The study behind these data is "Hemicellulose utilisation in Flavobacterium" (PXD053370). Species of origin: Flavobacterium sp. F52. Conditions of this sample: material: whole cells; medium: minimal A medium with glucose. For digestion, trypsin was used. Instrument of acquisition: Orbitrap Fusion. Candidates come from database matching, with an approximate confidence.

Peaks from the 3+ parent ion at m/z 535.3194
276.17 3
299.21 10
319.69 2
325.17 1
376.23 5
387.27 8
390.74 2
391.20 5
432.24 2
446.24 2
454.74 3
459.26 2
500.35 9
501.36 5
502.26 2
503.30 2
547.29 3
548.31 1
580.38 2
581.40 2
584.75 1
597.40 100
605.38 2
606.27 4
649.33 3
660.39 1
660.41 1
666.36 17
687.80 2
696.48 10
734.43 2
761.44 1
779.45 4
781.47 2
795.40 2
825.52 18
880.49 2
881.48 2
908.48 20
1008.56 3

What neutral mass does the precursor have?
It comes to 1602.936 Da, via (m/z − 1.00728) × 3.

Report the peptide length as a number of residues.
Number of residues: 13.

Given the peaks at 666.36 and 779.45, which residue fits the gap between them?
Subtraction gives 113.09, which matches the residue mass of leucine or isoleucine (L/I) (113.08).

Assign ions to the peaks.
y3 (387.27) | y4 (500.35) | y5 (597.40) | y5++ (299.21) | y6 (696.48) | y7 (825.52) | b2 (276.17) | b4 (503.30) | b5 (666.36) | b6 (779.45) | b7 (908.48) | b7++ (454.74) | y5-NH3 (580.38) | b5-NH3 (649.33) | b5-NH3++ (325.17) | b6-H2O (761.44) | a7 (880.49)

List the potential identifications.
FKLNYIEVPLLVR, probability 0.90

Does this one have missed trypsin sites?
1 altogether: after K2.

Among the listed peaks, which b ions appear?
b2, b4, b5, b6 and b7.

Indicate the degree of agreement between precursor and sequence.
theoretical_mz=535.3239; error=-8.3 ppm.

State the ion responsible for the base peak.
The annotation at m/z 597.40 is y5, which stands for the last 5 residues (PLLVR), charge 1+.